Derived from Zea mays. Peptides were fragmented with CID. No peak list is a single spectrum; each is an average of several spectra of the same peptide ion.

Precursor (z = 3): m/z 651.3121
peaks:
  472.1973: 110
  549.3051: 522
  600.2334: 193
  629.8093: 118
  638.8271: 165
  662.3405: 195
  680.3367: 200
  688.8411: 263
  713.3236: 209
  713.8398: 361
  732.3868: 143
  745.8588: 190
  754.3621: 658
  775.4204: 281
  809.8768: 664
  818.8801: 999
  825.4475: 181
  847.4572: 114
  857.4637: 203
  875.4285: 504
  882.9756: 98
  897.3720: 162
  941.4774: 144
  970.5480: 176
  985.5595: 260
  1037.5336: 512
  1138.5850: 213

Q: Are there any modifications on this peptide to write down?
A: Negative.

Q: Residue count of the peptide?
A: Length: 16 residues.

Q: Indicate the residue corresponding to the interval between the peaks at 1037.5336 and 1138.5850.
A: The observed gap, 101.0514, agrees with the residue mass of threonine (T), 101.0477.

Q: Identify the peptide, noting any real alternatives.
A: DSLEMTHTPDYLNFLR [0.99]

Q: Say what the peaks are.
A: 549.31 (y4); 629.81 (y10-NH3^2); 680.34 (y11-NH3^2); 688.84 (y11^2); 745.86 (y12-NH3^2); 754.36 (y12^2); 809.88 (y13-H2O^2); 818.88 (y13^2); 825.45 (y6); 875.43 (y14^2); 897.37 (b8-H2O); 1037.53 (y8); 1138.59 (y9)